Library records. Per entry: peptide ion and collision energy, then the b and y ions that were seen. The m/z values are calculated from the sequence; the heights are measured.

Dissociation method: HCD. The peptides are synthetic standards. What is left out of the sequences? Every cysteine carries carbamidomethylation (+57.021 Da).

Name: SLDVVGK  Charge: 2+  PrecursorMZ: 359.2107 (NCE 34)
630.382=0.022 y6
517.298=0.311 y5
402.271=0.088 y4
316.150=0.086 b3
303.203=0.619 y3
204.134=1.000 y2
201.123=0.244 b2
147.113=0.376 y1

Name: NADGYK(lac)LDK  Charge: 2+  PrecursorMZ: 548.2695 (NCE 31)
981.489=0.064 y8
910.452=0.163 y7
795.425=0.104 y6
738.403=0.022 y5
575.340=0.090 y4
521.199=0.002 b5
417.703=0.014 b7²⁺
375.224=0.094 y3
369.705=0.003 y5²⁺
361.161=0.012 b6²⁺
301.114=0.013 b3
262.140=0.106 y2
186.087=0.206 b2
147.113=1.000 y1

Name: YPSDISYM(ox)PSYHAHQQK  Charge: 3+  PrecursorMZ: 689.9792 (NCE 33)
1095.533=1.000 y9
998.480=0.135 y8
911.448=0.217 y7
904.407=0.320 y15²⁺
748.385=0.167 y6
746.836=0.253 y12²⁺
621.788=0.286 y10²⁺
611.326=0.302 y5
548.270=0.337 y9²⁺
540.289=0.203 y4
463.182=0.120 b4
456.228=0.116 y7²⁺
275.171=0.147 y2
261.123=0.189 b2
147.113=0.438 y1

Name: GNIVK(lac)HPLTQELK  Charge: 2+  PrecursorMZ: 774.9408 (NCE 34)
1402.769=0.045 b12
1289.685=0.183 b11
1264.726=0.195 y10
1165.658=0.339 y9
1160.642=0.039 b10
1032.584=0.056 b9
965.541=0.453 y8
931.536=0.053 b8
828.483=1.000 y7
818.452=0.019 b7
721.399=0.257 b6
689.409=0.035 y11²⁺
632.867=0.035 y10²⁺
618.346=0.221 y5
584.340=0.095 b5
583.332=0.079 y9²⁺
517.298=0.057 y4
483.274=0.047 y8²⁺
389.239=0.046 y3
384.224=0.223 b4
285.156=0.664 b3
260.197=0.203 y2
172.072=0.437 b2
147.113=0.365 y1

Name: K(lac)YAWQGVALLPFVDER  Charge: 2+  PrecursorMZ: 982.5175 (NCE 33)
1600.848=0.176 y14
1529.811=0.201 y13
1343.732=0.350 y12
1215.673=0.841 y11
1158.652=0.140 y10
1059.583=0.548 y9
988.546=0.244 y8
976.489=0.021 b8
875.462=0.286 y7
806.383=0.034 b6
765.409=0.044 y13²⁺
762.378=0.788 y6
749.362=0.045 b5
665.325=0.037 y5
650.358=0.044 b11²⁺
621.303=0.065 b4
518.257=0.040 y4
435.224=1.000 b3
419.188=0.091 y3
364.187=0.436 b2
304.162=0.940 y2
175.119=0.313 y1

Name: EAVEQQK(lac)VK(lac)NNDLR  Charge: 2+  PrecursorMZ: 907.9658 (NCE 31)
1515.776=0.046 y11
1386.734=0.210 y10
1258.675=0.118 y9
1130.616=0.132 y8
984.500=0.075 b8
930.500=0.781 y7
843.444=0.133 y13²⁺
831.432=0.690 y6
693.870=0.169 y10²⁺
685.315=0.035 b6
631.316=0.480 y5
517.273=0.073 y4
429.198=0.080 b4
300.155=0.178 b3
288.203=0.335 y2
201.087=0.225 b2
175.119=1.000 y1